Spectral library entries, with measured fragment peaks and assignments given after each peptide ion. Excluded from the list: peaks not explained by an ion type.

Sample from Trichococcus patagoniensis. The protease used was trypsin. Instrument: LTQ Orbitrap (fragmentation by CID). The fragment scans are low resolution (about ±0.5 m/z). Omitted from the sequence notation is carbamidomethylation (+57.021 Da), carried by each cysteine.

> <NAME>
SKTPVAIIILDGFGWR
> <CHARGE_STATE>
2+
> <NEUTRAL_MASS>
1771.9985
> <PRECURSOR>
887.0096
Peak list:
622.19 ... 100 <y5>
737.18 ... 9 <y6>
779.70 ... 47 <y14++>
810.24 ... 8 <b8>
850.36 ... 25 <y7>
923.72 ... 7 <b9>
963.58 ... 29 <y8>
964.47 ... 15 <y8 isotope>
1151.48 ... 57 <b11>
1260.88 ... 27 <y11>
1456.80 ... 71 <y13>
1539.99 ... 4 <y14-H2O>
1540.83 ... 9 <y14-NH3>
1557.83 ... 43 <y14>
Match confidence: 99%